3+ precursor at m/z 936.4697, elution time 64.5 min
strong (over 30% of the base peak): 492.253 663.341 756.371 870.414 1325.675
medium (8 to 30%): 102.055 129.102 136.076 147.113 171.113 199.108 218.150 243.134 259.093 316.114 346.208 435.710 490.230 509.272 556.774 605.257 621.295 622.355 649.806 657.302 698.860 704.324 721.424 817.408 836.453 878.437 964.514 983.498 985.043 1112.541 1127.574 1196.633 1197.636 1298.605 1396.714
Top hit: NPNAM[Oxidation]LVNLEEGLAPTYQDVLYQAK
P(correct): 65%
Other contenders: PNNAM[Oxidation]LVNLEEGLAPTYQDVLYQAK (prob. 30%)
Two adjacent residues could be the other way round.
Interpreted peaks, taking the likeliest candidate:
m/z 147.113: y1
m/z 218.150: y2
m/z 346.208: y3
m/z 509.272: y4
m/z 622.355: y5
m/z 721.424: y6
m/z 836.453: y7
m/z 964.514: y8
m/z 1127.574: y9
m/z 1325.675: y11
m/z 663.341: y11 2+
m/z 1396.714: y12
m/z 698.860: y12 2+
m/z 657.302: b6
m/z 756.371: b7
m/z 870.414: b8
m/z 983.498: b9
m/z 1112.541: b10
m/z 1298.605: b12
m/z 129.102: y1-H2O
m/z 171.113: int GL
m/z 199.108: int PT
m/z 243.134: int LE
m/z 259.093: int EE
m/z 316.114: int EEG
m/z 490.230: int PTYQ
m/z 605.257: int PTYQD
m/z 704.324: int PTYQDV
m/z 102.055: immonium E
m/z 136.076: immonium Y

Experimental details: Sample organism: Mus musculus. Experimental condition: strain: T. gondii ME49 expressing GFP and luciferase; material: bone marrow-derived dendritic cells; treatment: Toxoplasma gondii infection; time: 2 h post-infection. Proteins were cut into peptides with trypsin. Instrument and fragmentation method: Q Exactive HF, HCD.